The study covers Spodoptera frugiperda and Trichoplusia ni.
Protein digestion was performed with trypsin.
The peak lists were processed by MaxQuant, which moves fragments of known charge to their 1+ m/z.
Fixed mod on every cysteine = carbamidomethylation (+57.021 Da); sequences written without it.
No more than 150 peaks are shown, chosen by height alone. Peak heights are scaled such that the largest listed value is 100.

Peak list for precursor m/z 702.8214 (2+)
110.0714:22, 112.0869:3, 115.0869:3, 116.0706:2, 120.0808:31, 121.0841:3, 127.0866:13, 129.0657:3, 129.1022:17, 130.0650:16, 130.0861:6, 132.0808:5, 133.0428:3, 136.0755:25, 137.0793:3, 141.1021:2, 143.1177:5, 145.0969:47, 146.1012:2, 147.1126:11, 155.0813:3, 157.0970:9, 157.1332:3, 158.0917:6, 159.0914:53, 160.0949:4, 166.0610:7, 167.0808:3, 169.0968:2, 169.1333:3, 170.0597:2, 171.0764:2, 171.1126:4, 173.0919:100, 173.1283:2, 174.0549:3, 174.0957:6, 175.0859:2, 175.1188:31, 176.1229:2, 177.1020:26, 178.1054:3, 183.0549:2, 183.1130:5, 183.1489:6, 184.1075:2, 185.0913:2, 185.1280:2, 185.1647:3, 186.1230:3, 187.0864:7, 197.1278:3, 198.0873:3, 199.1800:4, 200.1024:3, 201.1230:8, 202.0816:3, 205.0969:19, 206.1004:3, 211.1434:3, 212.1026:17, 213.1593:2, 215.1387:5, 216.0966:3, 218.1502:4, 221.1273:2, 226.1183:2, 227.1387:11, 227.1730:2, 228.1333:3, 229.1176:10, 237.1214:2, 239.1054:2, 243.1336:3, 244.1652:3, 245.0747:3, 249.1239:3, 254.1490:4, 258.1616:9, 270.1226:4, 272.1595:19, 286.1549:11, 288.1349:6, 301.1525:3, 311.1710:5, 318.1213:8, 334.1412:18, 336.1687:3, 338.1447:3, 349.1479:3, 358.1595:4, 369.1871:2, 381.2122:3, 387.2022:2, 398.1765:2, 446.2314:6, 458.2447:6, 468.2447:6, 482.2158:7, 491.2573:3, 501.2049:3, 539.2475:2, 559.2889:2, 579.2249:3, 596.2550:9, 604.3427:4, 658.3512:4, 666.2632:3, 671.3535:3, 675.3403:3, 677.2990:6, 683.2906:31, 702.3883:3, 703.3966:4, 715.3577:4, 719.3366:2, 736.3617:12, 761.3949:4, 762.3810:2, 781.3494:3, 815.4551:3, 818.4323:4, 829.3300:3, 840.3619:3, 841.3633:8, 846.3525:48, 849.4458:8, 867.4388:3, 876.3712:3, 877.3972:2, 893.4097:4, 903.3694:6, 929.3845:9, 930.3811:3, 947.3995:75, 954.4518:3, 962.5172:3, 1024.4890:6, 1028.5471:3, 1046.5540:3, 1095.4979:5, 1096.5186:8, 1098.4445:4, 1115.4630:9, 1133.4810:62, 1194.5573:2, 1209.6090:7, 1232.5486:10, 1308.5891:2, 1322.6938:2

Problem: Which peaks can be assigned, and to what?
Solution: y1 175.1188; y3 482.2158; y4 596.2550; y5 683.2906; y6 846.3525; y7 947.3995; y8 1133.4810; y9 1232.5486; b2 173.0919; b3 272.1595; b5 559.2889; y1-NH3 158.0917; y2-NH3 318.1213; y5-NH3 666.2632; y6-NH3 829.3300; y7-H2O 929.3845; y8-H2O 1115.4630; b2-H2O 155.0813; b3-H2O 254.1490; a2 145.0969; a3 244.1652; int(AV-CO) 143.1177; int(AV) 171.1126; int(SN) 202.0816; int(VW-CO) 258.1616; int(WT-H2O) 270.1226; int(VW) 286.1549; int(WT) 288.1349; int(SNF) 349.1479; int(VWT) 387.2022; immonium R-NH3 112.0869; immonium F 120.0808; immonium C(cam) 133.0428; immonium Y 136.0755; immonium W 159.0914; immonium F M+1 121.0841; immonium Y M+1 137.0793; a2 M+1 146.1012; immonium W M+1 160.0949; b2 M+1 174.0957; y1 M+1 176.1229; y7-H2O M+1 930.3811

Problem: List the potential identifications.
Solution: TAVWTYSNFCR (prob. 0.99)

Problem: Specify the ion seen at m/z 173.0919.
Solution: The ion at m/z 173.0919 is b2, corresponding to the first 2 residues (TA), charge 1+.

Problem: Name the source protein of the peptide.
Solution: Importin subunit alpha (LOC118280503, A0A2H1VR97, Spodoptera frugiperda), residues 211 to 221 (not unique: other genes encoding it, 1).

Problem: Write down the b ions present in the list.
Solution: b2, b3 and b5.

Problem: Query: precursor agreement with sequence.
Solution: Expected m/z 702.8219; deviation -0.7 ppm.